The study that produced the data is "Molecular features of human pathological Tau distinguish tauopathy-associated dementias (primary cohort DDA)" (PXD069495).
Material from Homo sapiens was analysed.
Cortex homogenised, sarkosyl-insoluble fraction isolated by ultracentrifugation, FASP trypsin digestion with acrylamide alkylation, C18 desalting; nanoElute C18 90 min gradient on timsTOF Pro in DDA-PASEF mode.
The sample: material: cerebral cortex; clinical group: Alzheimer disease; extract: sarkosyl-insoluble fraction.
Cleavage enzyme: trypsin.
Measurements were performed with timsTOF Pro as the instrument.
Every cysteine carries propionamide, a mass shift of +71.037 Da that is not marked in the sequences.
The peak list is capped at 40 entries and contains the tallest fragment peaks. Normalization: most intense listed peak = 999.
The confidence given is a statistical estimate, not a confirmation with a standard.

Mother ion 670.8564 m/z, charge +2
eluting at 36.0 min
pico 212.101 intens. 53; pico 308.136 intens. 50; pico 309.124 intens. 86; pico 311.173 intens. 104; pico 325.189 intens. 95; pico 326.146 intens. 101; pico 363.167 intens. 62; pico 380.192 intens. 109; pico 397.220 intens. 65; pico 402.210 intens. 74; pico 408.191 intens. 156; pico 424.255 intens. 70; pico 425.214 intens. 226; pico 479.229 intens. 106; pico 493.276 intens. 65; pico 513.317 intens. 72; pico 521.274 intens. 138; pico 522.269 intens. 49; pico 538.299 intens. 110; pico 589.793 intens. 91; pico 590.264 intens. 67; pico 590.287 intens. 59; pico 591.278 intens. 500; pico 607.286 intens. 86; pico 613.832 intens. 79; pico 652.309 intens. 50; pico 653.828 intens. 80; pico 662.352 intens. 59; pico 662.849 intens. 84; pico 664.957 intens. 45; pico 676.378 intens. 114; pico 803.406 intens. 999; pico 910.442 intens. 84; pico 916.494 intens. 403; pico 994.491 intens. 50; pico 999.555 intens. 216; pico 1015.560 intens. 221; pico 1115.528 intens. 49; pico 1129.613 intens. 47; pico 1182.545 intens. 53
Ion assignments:
479.229	y(4)
607.286	y(5)
803.406	y(7)
402.210	y(7)++
916.494	y(8)
1015.560	y(9)
1129.613	y(10)
613.832	y(11)++
212.101	b(2)
326.146	b(3)
425.214	b(4)
538.299	b(5)
590.264	y(5)-NH3
308.136	b(3)-H2O
408.191	b(4)-NH3
521.274	b(5)-NH3
397.220	a(4)
311.173	int. PNV
325.189	int. PVQ
424.255	int. PNVL
Possible peptides:
1) NPNVLPVQCTGK (confidence 99%)
Chemical formula: C57H97N17O18S
Calculated mass: 1339.6918 Da
Mass error: +4.8 ppm
Backbone bonds with an ion: 7 of 11
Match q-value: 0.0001
From protein: Sodium/potassium-transporting ATPase subunit beta-1 (ATP1B1, P05026)
Location: 205-216
Precursor neutral mass: 1339.698 Da
Order taken from the database: P6-V7, C9-K12